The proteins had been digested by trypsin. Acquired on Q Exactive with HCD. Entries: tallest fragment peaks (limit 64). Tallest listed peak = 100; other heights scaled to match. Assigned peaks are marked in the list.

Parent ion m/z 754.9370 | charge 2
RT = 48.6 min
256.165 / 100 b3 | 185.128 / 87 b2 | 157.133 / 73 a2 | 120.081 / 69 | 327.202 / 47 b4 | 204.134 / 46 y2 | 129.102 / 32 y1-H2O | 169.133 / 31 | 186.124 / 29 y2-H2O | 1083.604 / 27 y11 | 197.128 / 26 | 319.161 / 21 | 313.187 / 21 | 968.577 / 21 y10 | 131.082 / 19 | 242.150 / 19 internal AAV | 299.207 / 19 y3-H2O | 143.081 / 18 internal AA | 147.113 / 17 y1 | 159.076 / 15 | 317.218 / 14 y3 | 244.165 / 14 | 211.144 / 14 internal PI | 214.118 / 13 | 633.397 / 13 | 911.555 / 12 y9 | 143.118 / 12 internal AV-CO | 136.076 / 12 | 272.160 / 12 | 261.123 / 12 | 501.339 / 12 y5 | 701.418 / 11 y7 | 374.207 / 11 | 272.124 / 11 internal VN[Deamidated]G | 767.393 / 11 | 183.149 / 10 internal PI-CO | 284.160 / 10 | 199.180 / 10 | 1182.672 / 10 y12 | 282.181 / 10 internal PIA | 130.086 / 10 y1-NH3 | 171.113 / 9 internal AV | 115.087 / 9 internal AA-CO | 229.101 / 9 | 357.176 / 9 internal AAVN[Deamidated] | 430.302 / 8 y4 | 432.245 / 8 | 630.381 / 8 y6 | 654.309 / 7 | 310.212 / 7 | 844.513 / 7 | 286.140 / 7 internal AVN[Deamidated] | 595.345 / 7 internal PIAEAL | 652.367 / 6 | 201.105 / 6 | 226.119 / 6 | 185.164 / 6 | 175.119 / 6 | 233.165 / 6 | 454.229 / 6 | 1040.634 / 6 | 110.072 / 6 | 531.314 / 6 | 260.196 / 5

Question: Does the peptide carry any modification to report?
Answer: Yes (deamidation on N6).

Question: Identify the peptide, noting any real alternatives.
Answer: AIAAVN[Deamidated]GPIAEALIGK
Probability: 99%

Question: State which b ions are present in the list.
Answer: b2, b3 and b4.

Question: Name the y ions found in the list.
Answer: y1, y2, y3, y4, y5, y6, y7, y9, y10, y11 and y12.

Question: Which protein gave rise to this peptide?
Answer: Enolase (eno, B6EKL8), residues 67 to 82.

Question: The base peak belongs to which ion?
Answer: m/z 256.165: b3, the first 3 residues (AIA), charge 1+.